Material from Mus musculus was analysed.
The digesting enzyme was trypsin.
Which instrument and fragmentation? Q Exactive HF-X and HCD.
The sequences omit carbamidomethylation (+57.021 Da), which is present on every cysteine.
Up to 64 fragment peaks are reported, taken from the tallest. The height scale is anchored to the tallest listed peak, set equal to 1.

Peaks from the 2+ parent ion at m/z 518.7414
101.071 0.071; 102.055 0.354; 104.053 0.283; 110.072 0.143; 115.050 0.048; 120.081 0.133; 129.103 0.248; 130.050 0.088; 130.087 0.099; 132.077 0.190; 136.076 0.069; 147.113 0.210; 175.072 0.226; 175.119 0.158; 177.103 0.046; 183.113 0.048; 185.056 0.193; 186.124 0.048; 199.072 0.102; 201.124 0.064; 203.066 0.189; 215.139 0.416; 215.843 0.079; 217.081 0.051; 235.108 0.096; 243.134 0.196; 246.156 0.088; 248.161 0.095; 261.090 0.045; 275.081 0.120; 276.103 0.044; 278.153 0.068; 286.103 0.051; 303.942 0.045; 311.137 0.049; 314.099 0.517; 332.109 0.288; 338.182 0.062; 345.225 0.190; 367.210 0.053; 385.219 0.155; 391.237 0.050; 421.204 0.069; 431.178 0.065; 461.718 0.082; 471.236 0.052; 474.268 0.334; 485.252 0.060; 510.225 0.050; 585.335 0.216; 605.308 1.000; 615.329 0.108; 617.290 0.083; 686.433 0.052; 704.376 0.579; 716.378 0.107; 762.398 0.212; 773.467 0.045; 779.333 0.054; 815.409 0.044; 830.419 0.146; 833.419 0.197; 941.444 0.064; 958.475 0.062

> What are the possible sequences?
NCFSHLMK, 0.95

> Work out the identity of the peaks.
104.053 → imm M
110.072 → imm H
120.081 → imm F
129.103 → y(1)-H2O
130.087 → y(1)-NH3
147.113 → y(1)
275.081 → b(2)
278.153 → y(2)
391.237 → y(3)
461.718 → y(7)++
510.225 → precursor-NH3++
615.329 → y(5)
762.398 → y(6)
Likely co-fragmented peptide: DSEVMEVAR (2+), giving y(1) 175.119, b(2) 203.066, y(2) 246.156, b(3) 332.109, y(3) 345.225, b(4) 431.178, y(4) 474.268, y(5) 605.308, y(6) 704.376, y(7) 833.419